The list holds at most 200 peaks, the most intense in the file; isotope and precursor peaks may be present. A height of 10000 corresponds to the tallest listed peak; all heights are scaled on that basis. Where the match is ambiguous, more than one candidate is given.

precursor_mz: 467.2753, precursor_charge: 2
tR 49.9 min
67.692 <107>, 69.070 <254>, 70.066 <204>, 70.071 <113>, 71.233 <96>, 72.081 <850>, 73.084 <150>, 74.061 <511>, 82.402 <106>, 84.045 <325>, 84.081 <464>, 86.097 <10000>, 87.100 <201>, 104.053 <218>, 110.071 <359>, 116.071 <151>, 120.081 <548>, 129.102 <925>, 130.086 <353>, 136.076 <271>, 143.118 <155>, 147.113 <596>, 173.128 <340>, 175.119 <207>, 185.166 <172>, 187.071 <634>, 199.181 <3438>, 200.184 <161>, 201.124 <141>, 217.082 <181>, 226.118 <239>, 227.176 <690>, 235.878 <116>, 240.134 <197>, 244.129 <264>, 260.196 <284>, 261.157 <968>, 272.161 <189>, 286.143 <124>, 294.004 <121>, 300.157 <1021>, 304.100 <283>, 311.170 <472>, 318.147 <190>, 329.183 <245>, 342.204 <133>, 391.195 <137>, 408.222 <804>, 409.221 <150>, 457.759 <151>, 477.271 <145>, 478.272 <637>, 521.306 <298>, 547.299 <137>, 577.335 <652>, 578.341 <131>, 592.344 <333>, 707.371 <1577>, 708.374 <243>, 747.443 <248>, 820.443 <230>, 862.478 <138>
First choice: IIDALFNK [99%]
Modified residues: none | Calculated mass: 932.5331 Da | Precursor error: +3.1 ppm | Explained intensity: 72% | Cleavages seen: 7 of 7 | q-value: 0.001 | Order taken from the database: none
Fragment annotation: 147.113 y1, 261.157 y2, 408.222 y3, 521.306 y4, 592.344 y5, 707.371 y6, 820.443 y7, 227.176 b2, 342.204 b3, 129.102 y1-H2O, 130.086 y1-NH3, 244.129 y2-NH3, 391.195 y3-NH3, 199.181 a2, 187.071 int. DA, 300.157 int. IDA, 84.081 immonium K-NH3, 86.097 immonium L/I, 120.081 immonium F, 87.100 immonium L/I isotope, 200.184 a2 isotope, 409.221 y3 isotope, 708.374 y6 isotope

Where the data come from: Sample organism: Maribacter sp. MAR_2009_72. Recorded for this sample: strain: MAR_2009_72 (DSM 29384); material: cells; medium: HaHa_100V with 0.3 g/L casamino acids; treatment: galactose; dose: 2 g/L; time: harvest at OD600 0.25. Proteins were proteolysed with trypsin. Acquisition: HCD on Q Exactive HF.